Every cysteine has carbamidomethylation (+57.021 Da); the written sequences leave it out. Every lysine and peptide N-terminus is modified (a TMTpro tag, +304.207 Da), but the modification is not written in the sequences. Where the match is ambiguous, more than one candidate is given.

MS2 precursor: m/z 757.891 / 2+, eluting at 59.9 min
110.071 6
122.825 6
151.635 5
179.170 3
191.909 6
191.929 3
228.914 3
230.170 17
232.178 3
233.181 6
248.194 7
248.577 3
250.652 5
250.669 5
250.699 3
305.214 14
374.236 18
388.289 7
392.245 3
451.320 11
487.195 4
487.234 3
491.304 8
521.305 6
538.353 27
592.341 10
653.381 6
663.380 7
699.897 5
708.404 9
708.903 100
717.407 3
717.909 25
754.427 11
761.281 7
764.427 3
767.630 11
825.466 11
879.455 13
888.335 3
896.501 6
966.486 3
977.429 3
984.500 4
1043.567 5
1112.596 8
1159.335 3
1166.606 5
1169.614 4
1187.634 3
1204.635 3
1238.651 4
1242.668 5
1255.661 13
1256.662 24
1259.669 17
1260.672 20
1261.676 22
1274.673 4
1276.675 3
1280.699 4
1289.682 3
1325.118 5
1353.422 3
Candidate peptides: {"S(ph)FAATDSK": "very strong, 99%"}
Modifications: phosphorylation on S1 | Calculated monoisotopic mass: 1513.7675 Da | From protein: Solute carrier family 66 member 2 (Slc66a2, Q80XM9) | Position in protein: 110-117 | Organism: Mus musculus | Observed mass: 1513.767 Da | Order not shown by the fragments: none
Peaks accounted for:
parent-H3PO4²⁺: 708.903
y2: 538.353
cleaved tag: 305.214
b6-H3PO4: 879.455
y5: 825.466
y4: 754.427
y1: 451.320
b3-H3PO4: 592.341
b4-H3PO4: 663.380
b2-H3PO4: 521.305
y6: 896.501
y3: 653.381
y7: 1043.567
b7-H3PO4: 966.486
b6: 977.429
b5-H3PO4: 764.427

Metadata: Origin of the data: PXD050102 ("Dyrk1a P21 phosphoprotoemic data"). Sample organism: Mus musculus. Recorded for this sample: material: whole brain; time: postnatal day 21; extract: phosphopeptide immunoaffinity enrichment. For digestion, trypsin was used. Instrument and fragmentation method: Orbitrap Fusion, HCD.